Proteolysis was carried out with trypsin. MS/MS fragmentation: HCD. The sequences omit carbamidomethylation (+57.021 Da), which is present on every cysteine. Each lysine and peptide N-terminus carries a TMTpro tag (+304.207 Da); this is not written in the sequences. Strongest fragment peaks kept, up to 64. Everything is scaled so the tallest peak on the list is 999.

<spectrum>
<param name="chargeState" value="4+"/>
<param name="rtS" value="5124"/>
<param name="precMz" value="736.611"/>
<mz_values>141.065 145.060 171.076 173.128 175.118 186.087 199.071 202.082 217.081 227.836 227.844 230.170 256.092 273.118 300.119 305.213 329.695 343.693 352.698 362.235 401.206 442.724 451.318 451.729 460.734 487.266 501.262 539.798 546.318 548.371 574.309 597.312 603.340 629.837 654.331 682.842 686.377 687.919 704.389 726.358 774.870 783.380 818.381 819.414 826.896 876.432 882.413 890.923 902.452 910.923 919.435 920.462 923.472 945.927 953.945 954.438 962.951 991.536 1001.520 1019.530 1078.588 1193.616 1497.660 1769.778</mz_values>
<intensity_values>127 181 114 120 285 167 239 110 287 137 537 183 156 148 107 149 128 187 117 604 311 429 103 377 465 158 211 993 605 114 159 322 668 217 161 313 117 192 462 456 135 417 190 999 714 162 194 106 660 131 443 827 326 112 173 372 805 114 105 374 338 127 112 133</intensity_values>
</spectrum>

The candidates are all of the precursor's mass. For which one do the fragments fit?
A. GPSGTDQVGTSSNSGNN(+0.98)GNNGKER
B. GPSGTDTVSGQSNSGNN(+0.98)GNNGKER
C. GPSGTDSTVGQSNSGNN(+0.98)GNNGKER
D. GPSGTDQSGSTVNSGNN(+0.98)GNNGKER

Option B, GPSGTDTVSGQSNSGNN(+0.98)GNNGKER.

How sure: 0.99
Interpreted peaks: internal-SG (145.060), y1 (175.118), internal-GQ (186.087), internal-TD-H2O (199.071), internal-SN (202.082), internal-TD (217.081), internal-SGQ (273.118), intact tag (305.213), b1 (362.235), y7(2+) (539.798), b3 (546.318), y8(2+) (597.312), b4 (603.340), y9(2+) (654.331), y10(2+) (682.842), b5-H2O (686.377), b5 (704.389), y11(2+) (726.358), y12-NH3(2+) (774.870), y12(2+) (783.380), y13-NH3(2+) (818.381), b6 (819.414), y13(2+) (826.896), y14-NH3(2+) (882.413), y14(2+) (890.923), b7-H2O (902.452), y15-NH3(2+) (910.923), y15(2+) (919.435), b7 (920.462), y16-H2O(2+) (953.945), y16-NH3(2+) (954.438), y16(2+) (962.951), a8 (991.536), b8-H2O (1001.520), b8 (1019.530), y7 (1078.588), y8 (1193.616)